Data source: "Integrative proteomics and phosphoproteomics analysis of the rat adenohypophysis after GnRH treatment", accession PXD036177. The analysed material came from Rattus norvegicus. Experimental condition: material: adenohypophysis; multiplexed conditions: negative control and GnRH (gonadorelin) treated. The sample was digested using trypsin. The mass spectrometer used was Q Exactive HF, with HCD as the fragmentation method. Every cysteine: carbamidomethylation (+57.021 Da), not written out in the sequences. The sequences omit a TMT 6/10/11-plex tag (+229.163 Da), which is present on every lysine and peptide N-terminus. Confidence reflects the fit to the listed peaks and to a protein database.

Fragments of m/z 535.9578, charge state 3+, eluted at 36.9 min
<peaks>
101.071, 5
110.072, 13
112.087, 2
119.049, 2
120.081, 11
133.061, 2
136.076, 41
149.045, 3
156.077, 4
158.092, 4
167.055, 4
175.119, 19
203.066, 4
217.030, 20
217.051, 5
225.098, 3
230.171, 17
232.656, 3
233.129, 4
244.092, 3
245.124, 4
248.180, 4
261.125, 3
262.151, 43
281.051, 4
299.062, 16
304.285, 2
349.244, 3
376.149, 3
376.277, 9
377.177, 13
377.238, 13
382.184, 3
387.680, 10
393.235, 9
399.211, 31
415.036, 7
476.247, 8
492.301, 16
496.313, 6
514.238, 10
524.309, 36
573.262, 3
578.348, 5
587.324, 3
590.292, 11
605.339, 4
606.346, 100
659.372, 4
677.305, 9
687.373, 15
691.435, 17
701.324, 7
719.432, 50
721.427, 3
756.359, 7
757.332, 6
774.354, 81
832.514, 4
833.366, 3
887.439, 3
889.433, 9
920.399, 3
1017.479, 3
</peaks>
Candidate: YVNLLPYDHSR
Confidence: 0.50
Other contenders: YVNILPYDHSR, 0.50
Mass alone cannot separate the I and L versions.
Precursor neutral mass: 1604.852 Da
Assigned peaks, assuming the first:
m/z 110.072: imm H
m/z 112.087: imm R-NH3
m/z 136.076: imm Y
m/z 158.092: y1-NH3
m/z 175.119: y1
m/z 225.098: internal-HS
m/z 230.171: intact tag
m/z 233.129: internal-PY-CO
m/z 245.124: y2-NH3
m/z 261.125: internal-PY
m/z 262.151: y2
m/z 376.149: internal-PYD
m/z 382.184: y3-NH3
m/z 387.680: y6^2
m/z 393.235: b1
m/z 399.211: y3
m/z 492.301: b2
m/z 514.238: y4
m/z 578.348: a3
m/z 606.346: b3
m/z 677.305: y5
m/z 691.435: a4
m/z 719.432: b4
m/z 757.332: y6-NH3
m/z 774.354: y6
m/z 832.514: b5
m/z 887.439: y7
Likely co-fragmented peptide: FFYSDQNVDSR [z=3] - y3 377.177, y4 476.247, b2 524.309, y5 590.292, b3 687.373, b5 889.433